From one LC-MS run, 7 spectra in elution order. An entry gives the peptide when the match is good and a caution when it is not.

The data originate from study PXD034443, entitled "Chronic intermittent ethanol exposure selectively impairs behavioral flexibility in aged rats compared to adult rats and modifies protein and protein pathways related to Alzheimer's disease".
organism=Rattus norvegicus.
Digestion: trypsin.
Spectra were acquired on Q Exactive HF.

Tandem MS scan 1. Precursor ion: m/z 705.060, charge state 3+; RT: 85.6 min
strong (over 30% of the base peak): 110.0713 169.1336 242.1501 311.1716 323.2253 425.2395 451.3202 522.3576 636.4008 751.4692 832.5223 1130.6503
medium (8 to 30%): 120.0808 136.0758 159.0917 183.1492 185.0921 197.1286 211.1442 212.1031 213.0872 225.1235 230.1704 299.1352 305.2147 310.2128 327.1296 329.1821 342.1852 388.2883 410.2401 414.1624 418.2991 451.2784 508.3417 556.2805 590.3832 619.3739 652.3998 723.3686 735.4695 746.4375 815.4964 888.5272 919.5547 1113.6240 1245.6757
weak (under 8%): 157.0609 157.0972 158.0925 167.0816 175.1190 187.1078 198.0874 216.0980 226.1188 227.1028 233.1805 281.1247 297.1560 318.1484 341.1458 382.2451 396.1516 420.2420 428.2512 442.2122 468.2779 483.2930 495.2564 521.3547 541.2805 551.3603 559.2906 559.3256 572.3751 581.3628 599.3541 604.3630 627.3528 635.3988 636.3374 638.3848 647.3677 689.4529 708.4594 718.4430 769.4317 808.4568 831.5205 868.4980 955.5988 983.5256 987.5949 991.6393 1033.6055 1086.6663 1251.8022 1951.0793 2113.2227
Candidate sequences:
1) LQSVMPLVDPNSPVNAK[TMTpro] | near certain
PTMs: a TMTpro tag on K17 | Formula: C87[13C]7H158N22[15N]2O28S | Calculated monoisotopic mass: 2112.1574 Da
Annotation: [(636.4008, "y(3)"), (832.5223, "y(5)"), (451.3202, "y(1)"), (522.3576, "y(2)"), (425.2395, "internal PLVD"), (311.1716, "b(3)-H2O"), (242.1501, "b(2)"), (1130.6503, "y(8)"), (169.1336, "internal PV-CO"), (211.1442, "internal PL"), (735.4695, "y(4)"), (183.1492, "internal PL-CO"), (299.1352, "internal PNS"), (410.2401, "b(4)-H2O"), (212.1031, "internal PN"), (919.5547, "y(6)"), (305.2147, "cleaved tag"), (329.1821, "b(3)"), (197.1286, "internal PV"), (310.2128, "internal PLV"), (619.3739, "y(3)-NH3"), (414.1624, "internal DPNS"), (815.4964, "y(5)-NH3"), (185.0921, "internal SP"), (451.2784, "y(6)-H2O^2"), (342.1852, "internal MPL"), (1113.6240, "y(8)-NH3"), (225.1235, "b(2)-NH3"), (1245.6757, "y(9)"), (213.0872, "internal DP"), (327.1296, "internal DPN"), (718.4430, "y(4)-NH3"), (281.1247, "internal PNS-H2O"), (428.2512, "b(4)"), (559.2906, "b(5)"), (769.4317, "b(7)"), (318.1484, "internal SVM"), (187.1078, "internal SV"), (198.0874, "internal QS-H2O"), (541.2805, "b(5)-H2O"), (167.0816, "internal SP-H2O"), (216.0980, "internal QS"), (636.3374, "internal PLVDPN"), (157.0972, "internal SP-CO"), (495.2564, "internal PNSPV"), (1033.6055, "y(7)"), (983.5256, "b(9)"), (868.4980, "b(8)")]

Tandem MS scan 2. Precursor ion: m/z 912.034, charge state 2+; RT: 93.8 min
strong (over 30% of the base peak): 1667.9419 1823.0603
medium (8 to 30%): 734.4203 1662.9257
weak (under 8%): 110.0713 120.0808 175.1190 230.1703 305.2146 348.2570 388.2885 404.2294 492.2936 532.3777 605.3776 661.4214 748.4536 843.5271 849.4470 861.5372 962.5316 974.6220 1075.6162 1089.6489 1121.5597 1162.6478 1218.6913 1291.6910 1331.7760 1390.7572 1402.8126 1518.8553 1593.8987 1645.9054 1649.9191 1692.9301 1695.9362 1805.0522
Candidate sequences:
1) K[TMTpro]VESLLDELAFVR | likely
2) [TMTpro]-KVESLLDELAFVR | long shot
Too few site-determining ions to place the modification firmly.
Annotation, taking the likeliest candidate: [(1823.0603, "p"), (734.4203, "y(6)"), (1089.6489, "b(7)"), (1162.6478, "y(10)"), (175.1190, "y(1)"), (1218.6913, "b(8)"), (605.3776, "y(5)"), (1291.6910, "y(11)"), (861.5372, "b(5)"), (661.4214, "b(3)"), (849.4470, "y(7)"), (305.2146, "cleaved tag"), (748.4536, "b(4)"), (532.3777, "b(2)"), (974.6220, "b(6)"), (120.0808, "Imm-F"), (1331.7760, "b(9)"), (962.5316, "y(8)"), (1402.8126, "b(10)"), (492.2936, "y(4)"), (1075.6162, "y(9)"), (1390.7572, "y(12)"), (843.5271, "b(5)-H2O"), (404.2294, "y(3)-NH3")]

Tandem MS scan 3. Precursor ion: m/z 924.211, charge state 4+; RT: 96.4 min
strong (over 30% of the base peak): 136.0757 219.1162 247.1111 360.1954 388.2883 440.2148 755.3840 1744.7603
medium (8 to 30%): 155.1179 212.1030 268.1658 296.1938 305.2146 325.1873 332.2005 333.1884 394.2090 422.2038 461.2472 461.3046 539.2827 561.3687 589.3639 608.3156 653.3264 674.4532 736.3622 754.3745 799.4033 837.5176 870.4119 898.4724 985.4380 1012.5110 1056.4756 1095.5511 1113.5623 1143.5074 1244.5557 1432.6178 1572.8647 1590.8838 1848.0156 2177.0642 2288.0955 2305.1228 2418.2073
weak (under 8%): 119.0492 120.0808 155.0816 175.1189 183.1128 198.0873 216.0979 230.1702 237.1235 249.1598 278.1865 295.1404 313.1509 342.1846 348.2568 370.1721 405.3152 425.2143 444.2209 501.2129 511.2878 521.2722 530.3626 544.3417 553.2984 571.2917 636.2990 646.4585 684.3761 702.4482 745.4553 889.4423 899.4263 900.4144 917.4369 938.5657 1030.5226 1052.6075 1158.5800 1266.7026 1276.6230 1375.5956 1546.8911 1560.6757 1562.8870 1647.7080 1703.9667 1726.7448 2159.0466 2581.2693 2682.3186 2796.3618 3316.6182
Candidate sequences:
1) M[Oxidation]VIPGGIDVNTYLQK[TMTpro]PSQGMTSADDFFQGTR | near certain
PTMs: oxidation on M1 and a TMTpro tag on K15 | Formula: C155[13C]7H254N40[15N]2O52S2 | Calculated monoisotopic mass: 3692.8139 Da
Annotation: [(360.1954, "b(3)"), (247.1111, "b(2)"), (219.1162, "a(2)"), (136.0757, "Imm-Y"), (440.2148, "internal PGGID"), (755.3840, "y(6)"), (1744.7603, "y(16)"), (870.4119, "y(7)"), (305.2146, "cleaved tag"), (2177.0642, "y(17)"), (561.3687, "internal QK[TMTpro]"), (1244.5557, "y(11)"), (674.4532, "internal LQK[TMTpro]"), (985.4380, "y(8)"), (1143.5074, "y(10)"), (2418.2073, "y(19)"), (2305.1228, "y(18)"), (1113.5623, "b(11)"), (1056.4756, "y(9)"), (1432.6178, "y(13)"), (799.4033, "b(8)"), (1095.5511, "b(11)-H2O"), (608.3156, "y(5)"), (539.2827, "internal PGGIDV"), (333.1884, "y(3)"), (2288.0955, "y(18)-NH3"), (898.4724, "b(9)"), (325.1873, "internal IPGG"), (837.5176, "internal YLQK[TMTpro]"), (332.2005, "a(3)"), (461.2472, "y(4)"), (268.1658, "internal IPG"), (1012.5110, "b(10)"), (212.1030, "internal PGG"), (175.1189, "y(1)"), (2581.2693, "y(20)"), (1726.7448, "y(16)-H2O"), (684.3761, "b(7)"), (571.2917, "b(6)"), (120.0808, "Imm-F"), (183.1128, "b(2)-CH4SO"), (370.1721, "internal PSQG"), (295.1404, "internal PSQ-H2O"), (198.0873, "internal NT-H2O"), (313.1509, "internal PSQ"), (342.1846, "b(3)-H2O"), (2159.0466, "y(17)-H2O"), (1375.5956, "y(12)"), (216.0979, "internal NT"), (155.0816, "internal PG"), (2682.3186, "y(21)"), (501.2129, "internal PSQGM"), (2796.3618, "y(22)"), (3316.6182, "y(28)-H2O"), (530.3626, "internal K[TMTpro]P"), (1647.7080, "y(15)"), (1276.6230, "b(12)"), (745.4553, "internal QK[TMTpro]PS"), (444.2209, "y(4)-NH3"), (1560.6757, "y(14)")]

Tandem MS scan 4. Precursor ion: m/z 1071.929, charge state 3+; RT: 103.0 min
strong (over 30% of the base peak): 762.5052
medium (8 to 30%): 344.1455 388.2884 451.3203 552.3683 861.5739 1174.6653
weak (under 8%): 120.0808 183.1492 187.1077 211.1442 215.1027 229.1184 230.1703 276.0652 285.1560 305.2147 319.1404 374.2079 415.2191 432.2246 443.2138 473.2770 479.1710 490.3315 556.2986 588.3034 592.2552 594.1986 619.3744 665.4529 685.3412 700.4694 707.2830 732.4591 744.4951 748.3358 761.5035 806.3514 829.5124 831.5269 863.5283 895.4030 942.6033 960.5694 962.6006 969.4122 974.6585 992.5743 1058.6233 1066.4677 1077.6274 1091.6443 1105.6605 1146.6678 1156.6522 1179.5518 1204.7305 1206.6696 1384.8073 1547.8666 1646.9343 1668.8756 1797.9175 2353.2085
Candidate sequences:
1) DVEVLEGK[TMTpro]PIYVDC[Carbamidomethyl]FGNLVPLTK[TMTpro] | near certain
PTMs: a TMTpro tag on K8, carbamidomethylation on C14 and a TMTpro tag on K23 | Formula: C135[13C]14H239N29[15N]4O42S | Calculated monoisotopic mass: 3212.7652 Da
Annotation: [(762.5052, "y(4)"), (1174.6653, "b(8)"), (552.3683, "y(2)"), (861.5739, "y(5)"), (344.1455, "b(3)"), (451.3203, "y(1)"), (443.2138, "b(4)"), (732.4591, "internal LEGK[TMTpro]"), (305.2147, "cleaved tag"), (215.1027, "b(2)"), (187.1077, "a(2)"), (619.3744, "internal EGK[TMTpro]"), (665.4529, "y(3)"), (490.3315, "internal GK[TMTpro]"), (183.1492, "internal PI-CO"), (744.4951, "y(4)-H2O"), (1146.6678, "a(8)"), (1384.8073, "b(10)"), (374.2079, "internal PIY"), (211.1442, "internal PI"), (588.3034, "internal PIYVD"), (1547.8666, "b(11)"), (700.4694, "internal GK[TMTpro]PI"), (556.2986, "b(5)"), (1646.9343, "b(12)"), (473.2770, "internal PIYV"), (1156.6522, "b(8)-H2O"), (229.1184, "internal VE"), (974.6585, "y(6)"), (276.0652, "internal DC[Carbamidomethyl]"), (285.1560, "internal GNL"), (120.0808, "Imm-F"), (2353.2085, "b(18)"), (748.3358, "internal PIYVDC[Carbamidomethyl]"), (319.1404, "internal FGN"), (432.2246, "internal FGNL"), (685.3412, "b(6)"), (479.1710, "internal C[Carbamidomethyl]FGN"), (415.2191, "a(4)")]

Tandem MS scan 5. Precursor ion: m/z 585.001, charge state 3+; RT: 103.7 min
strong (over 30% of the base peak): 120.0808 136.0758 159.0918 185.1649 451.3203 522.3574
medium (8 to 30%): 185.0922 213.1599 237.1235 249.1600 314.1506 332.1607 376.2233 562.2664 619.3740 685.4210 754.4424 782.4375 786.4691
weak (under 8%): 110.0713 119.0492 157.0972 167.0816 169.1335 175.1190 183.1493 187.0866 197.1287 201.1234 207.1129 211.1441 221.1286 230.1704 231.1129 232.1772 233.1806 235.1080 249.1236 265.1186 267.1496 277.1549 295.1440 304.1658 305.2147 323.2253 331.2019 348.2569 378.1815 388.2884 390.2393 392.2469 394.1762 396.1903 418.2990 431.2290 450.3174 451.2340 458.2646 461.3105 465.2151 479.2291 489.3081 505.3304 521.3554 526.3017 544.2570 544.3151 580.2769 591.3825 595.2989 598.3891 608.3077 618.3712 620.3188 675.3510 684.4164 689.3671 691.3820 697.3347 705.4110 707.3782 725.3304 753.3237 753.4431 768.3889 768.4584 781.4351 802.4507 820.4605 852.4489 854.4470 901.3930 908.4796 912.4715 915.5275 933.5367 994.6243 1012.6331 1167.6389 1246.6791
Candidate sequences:
1) VLYLPSFFTYAK[TMTpro] | near certain
PTMs: a TMTpro tag on K12 | Formula: C82[13C]7H130N14[15N]2O20 | Calculated monoisotopic mass: 1751.9823 Da
Annotation: [(136.0758, "Imm-Y"), (120.0808, "Imm-F"), (522.3574, "y(2)"), (451.3203, "y(1)"), (185.1649, "a(2)"), (685.4210, "y(3)"), (213.1599, "b(2)"), (786.4691, "y(4)"), (376.2233, "b(3)"), (314.1506, "internal PSF-H2O"), (332.1607, "internal PSF"), (237.1235, "internal TY-CO"), (249.1600, "internal LY-CO"), (185.0922, "internal PS"), (167.0816, "internal PS-H2O"), (207.1129, "internal SF-CO"), (305.2147, "cleaved tag"), (277.1549, "internal LY"), (933.5367, "y(5)"), (479.2291, "internal PSFF"), (505.3304, "y(2)-NH3"), (157.0972, "internal PS-CO"), (235.1080, "internal SF"), (915.5275, "y(5)-H2O"), (378.1815, "internal FFT-H2O"), (489.3081, "b(4)"), (1246.6791, "y(8)-H2O"), (267.1496, "internal FF-CO"), (231.1129, "internal FT-H2O"), (580.2769, "internal PSFFT"), (265.1186, "internal TY"), (458.2646, "y(5)-H2O^2"), (768.4584, "y(4)-H2O"), (461.3105, "a(4)"), (820.4605, "b(7)"), (295.1440, "internal FF"), (249.1236, "internal FT"), (390.2393, "internal LYL"), (396.1903, "internal FFT"), (221.1286, "internal FT-CO"), (183.1493, "internal LP-CO"), (211.1441, "internal LP"), (1167.6389, "y(7)"), (802.4507, "b(7)-H2O")]

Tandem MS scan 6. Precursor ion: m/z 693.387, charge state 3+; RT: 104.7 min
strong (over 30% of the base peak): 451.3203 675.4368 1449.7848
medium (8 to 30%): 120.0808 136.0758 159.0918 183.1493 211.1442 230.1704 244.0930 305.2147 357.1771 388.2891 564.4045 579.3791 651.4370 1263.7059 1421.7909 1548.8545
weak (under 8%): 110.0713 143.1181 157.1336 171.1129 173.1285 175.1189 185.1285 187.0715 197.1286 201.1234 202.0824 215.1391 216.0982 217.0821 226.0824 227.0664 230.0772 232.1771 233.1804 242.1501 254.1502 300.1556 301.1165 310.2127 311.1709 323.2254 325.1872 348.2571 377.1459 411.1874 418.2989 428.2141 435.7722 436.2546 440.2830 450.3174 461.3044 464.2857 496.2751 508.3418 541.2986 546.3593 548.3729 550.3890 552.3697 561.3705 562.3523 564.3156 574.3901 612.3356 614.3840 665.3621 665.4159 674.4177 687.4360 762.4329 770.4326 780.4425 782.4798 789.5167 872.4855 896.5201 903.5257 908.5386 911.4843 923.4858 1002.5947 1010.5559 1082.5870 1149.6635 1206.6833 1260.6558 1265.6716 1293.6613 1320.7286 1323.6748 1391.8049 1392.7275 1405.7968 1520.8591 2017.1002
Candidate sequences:
1) DQLALAIGTLGENMSLK[TMTpro] | near certain
PTMs: a TMTpro tag on K17 | Formula: C84[13C]7H157N21[15N]2O29S | Calculated monoisotopic mass: 2077.1414 Da
Annotation: [(451.3203, "y(1)"), (1449.7848, "y(11)-NH3"), (564.4045, "y(2)"), (651.4370, "y(3)"), (244.0930, "b(2)"), (305.2147, "cleaved tag"), (357.1771, "b(3)"), (428.2141, "b(4)"), (1082.5870, "y(7)"), (612.3356, "b(6)"), (782.4798, "y(4)"), (896.5201, "y(5)"), (541.2986, "b(5)"), (227.0664, "b(2)-NH3"), (226.0824, "b(2)-H2O"), (300.1556, "internal LGE"), (242.1501, "internal AIG"), (216.0982, "a(2)"), (411.1874, "b(4)-NH3"), (301.1165, "internal GEN")]

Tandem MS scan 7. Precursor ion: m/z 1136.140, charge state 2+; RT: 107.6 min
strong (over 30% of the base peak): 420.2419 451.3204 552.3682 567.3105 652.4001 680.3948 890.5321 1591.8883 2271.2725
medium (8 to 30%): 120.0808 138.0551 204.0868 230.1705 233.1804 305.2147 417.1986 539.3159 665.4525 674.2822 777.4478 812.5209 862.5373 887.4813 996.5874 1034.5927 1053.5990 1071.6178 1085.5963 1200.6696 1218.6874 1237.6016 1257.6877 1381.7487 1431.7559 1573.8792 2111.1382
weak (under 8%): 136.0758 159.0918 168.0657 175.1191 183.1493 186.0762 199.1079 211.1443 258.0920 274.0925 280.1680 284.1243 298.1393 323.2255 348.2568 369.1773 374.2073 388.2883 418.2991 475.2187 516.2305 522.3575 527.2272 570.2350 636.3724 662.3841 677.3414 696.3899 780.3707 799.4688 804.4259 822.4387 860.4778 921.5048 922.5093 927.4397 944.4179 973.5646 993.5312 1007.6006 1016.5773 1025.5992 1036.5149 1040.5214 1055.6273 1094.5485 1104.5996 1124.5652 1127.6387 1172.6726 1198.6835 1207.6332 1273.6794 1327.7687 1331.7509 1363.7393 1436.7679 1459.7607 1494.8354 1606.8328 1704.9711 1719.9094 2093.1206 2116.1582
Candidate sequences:
1) [TMTpro]-DFLPLYFGW[Oxidation]FLTK[TMTpro] | likely
Annotation: [(680.3948, "b(3)"), (567.3105, "b(2)"), (420.2419, "b(1)"), (451.3204, "y(1)"), (2271.2725, "p"), (1591.8883, "y(10)"), (652.4001, "a(3)"), (552.3682, "y(2)"), (890.5321, "b(5)"), (996.5874, "y(5)-H2O"), (665.4525, "y(3)"), (1053.5990, "b(6)"), (812.5209, "y(4)"), (1381.7487, "y(8)"), (1071.6178, "y(6)"), (1200.6696, "b(7)"), (305.2147, "cleaved tag"), (539.3159, "a(2)"), (1431.7559, "a(9)"), (777.4478, "b(4)"), (120.0808, "Imm-F"), (1218.6874, "y(7)"), (1257.6877, "b(8)"), (862.5373, "a(5)"), (1573.8792, "y(10)-H2O"), (1025.5992, "a(6)"), (136.0758, "Imm-Y"), (159.0918, "Imm-W"), (211.1443, "internal LP"), (1459.7607, "b(9)"), (183.1493, "internal LP-CO"), (1606.8328, "b(10)"), (780.3707, "internal PLYFGW[Oxidation]"), (1363.7393, "y(8)-H2O"), (374.2073, "internal PLY"), (1719.9094, "b(11)"), (1172.6726, "a(7)"), (1494.8354, "y(9)"), (1704.9711, "y(11)"), (570.2350, "internal YFGW[Oxidation]"), (662.3841, "b(3)-H2O")]